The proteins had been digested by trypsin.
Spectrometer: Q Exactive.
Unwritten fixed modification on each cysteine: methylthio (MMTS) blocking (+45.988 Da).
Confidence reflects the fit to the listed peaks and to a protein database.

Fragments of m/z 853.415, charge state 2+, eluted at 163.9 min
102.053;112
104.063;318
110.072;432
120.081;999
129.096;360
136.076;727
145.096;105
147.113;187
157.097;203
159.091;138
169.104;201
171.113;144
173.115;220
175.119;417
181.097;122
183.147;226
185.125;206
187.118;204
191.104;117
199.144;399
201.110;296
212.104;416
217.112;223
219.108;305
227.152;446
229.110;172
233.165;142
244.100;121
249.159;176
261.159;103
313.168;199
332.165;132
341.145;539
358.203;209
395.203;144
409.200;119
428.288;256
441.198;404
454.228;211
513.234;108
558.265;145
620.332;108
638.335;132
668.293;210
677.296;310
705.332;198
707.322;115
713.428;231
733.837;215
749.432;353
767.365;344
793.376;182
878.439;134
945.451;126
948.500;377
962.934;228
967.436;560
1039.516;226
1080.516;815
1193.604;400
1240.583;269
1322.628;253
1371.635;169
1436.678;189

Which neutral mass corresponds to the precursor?
1704.815 Da; that is (m/z − 1.00728) times 2.

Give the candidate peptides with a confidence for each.
ATPNEILDFFYGYR
P(correct): 99%
Competing matches: none found

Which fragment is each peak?
102.053 Imm-E | 120.081 Imm-F | 136.076 Imm-Y | 145.096 a2 | 175.119 y1 | 341.145 internal PNE | 395.203 y3 | 454.228 internal PNEI | 513.234 b5 | 558.265 y4 | 705.332 y5 | 767.365 y12 2+ | 967.436 y7 | 1080.516 y8 | 1193.604 y9 | 1322.628 y10 | 1436.678 y11

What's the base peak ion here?
What appears at m/z 120.081 is Imm-F, namely the immonium ion of phenylalanine.